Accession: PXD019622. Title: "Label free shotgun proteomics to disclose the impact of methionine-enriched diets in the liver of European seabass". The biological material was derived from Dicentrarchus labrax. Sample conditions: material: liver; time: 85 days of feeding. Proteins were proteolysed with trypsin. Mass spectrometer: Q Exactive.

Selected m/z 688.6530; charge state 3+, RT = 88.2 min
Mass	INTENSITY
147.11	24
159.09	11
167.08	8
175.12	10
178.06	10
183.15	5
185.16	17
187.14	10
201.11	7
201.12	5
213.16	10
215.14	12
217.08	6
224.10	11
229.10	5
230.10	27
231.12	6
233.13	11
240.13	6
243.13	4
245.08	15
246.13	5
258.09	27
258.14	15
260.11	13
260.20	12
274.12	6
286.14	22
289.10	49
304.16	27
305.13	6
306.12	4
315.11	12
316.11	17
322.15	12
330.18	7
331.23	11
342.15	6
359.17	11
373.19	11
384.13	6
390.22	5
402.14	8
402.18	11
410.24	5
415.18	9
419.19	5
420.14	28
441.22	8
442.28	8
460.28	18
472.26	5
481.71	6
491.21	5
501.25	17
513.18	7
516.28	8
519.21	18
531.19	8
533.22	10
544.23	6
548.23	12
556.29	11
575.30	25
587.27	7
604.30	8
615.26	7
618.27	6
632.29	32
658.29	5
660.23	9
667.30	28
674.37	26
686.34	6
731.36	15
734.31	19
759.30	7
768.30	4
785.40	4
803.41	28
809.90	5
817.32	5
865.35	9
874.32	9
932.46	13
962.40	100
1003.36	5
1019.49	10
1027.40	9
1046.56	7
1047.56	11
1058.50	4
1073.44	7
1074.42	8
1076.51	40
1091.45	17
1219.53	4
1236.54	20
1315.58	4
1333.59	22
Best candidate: VLC(+57.02)QMVPC(+57.02)GSEEVDEAIK (confidence 99%)
Modifications: carbamidomethylation on C3 and carbamidomethylation on C8; Calculated monoisotopic mass: 2062.9373 Da; Precursor mass error: -0.1 ppm; Share of listed intensity explained: 44%; Backbone bonds with an ion: 16 of 17; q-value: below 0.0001; Protein: Aldehyde dehydrogenase 9 family, member A1a, tandem duplicate 2 (LOC127350611, A0A8P4JYZ5); Organism: Dicentrarchus labrax; Measured neutral mass: 2062.937 Da; Residues the ladder does not order: V1-L2
Fragment assignments: {"y1": 147.11, "a2": 185.16, "b2": 213.16, "y2": 260.20, "internal-PC(+57.02)G": 315.11, "internal-DEA": 316.11, "y3": 331.23, "internal-QMV": 359.17, "b3": 373.19, "internal-PC(+57.02)GS": 402.14, "internal-LC(+57.02)Q": 402.18, "internal-VDEA": 415.18, "internal-C(+57.02)QM": 420.14, "y4": 460.28, "b4": 501.25, "internal-C(+57.02)QMV": 519.21, "internal-PC(+57.02)GSE": 531.19, "internal-LC(+57.02)QM": 533.22, "y5": 575.30, "a5": 604.30, "b5-NH3": 615.26, "b5": 632.29, "y12-H2O^2": 658.29, "internal-PC(+57.02)GSEE": 660.23, "y12^2": 667.30, "y6": 674.37, "b6": 731.36, "y7-H2O": 785.40, "y7": 803.41, "y8": 932.46, "y9": 1019.49, "y10-H2O": 1058.50, "y10": 1076.51, "y11": 1236.54, "y12-H2O": 1315.58, "y12": 1333.59}